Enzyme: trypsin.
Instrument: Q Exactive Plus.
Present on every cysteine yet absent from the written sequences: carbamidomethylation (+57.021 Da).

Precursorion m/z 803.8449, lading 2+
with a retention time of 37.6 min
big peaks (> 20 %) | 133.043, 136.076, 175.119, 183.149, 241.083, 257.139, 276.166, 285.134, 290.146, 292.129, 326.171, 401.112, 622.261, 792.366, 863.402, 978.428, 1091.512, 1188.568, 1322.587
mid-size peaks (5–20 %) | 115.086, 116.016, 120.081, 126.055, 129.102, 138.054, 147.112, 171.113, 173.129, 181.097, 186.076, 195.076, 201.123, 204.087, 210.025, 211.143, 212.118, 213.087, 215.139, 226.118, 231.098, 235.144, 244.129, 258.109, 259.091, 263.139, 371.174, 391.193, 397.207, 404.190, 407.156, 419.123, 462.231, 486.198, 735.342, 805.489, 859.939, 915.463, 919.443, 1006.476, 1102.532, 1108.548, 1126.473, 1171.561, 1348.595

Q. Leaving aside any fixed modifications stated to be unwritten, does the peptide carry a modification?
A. Nope.

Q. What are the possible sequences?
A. EECPLDAGLCADTR
Est. probability: 0.99

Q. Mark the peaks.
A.
| m/z | ion |
|---|---|
| 175.119 | y1 +R |
| 276.166 | y2 +T |
| 391.193 | y3 +D |
| 462.231 | y4 +A |
| 622.261 | y5 +C |
| 735.342 | y6 +L |
| 792.366 | y7 +G |
| 863.402 | y8 +A |
| 978.428 | y9 +D |
| 1091.512 | y10 +L |
| 1188.568 | y11 +P |
| 1348.595 | y12 +C |
| 259.091 | b2 +EE |
| 419.123 | b3 +C |
| 241.083 | b2-H2O |
| 401.112 | b3-H2O |
| 231.098 | a2 |
| 171.113 | int. GL |
| 183.149 | int. PL-CO |
| 211.143 | int. PL |
| 326.171 | int. PLD |
| 371.174 | int. CPL |
| 397.207 | int. PLDA |
| 486.198 | int. CPLD |
| 133.043 | Imm-C(cam) |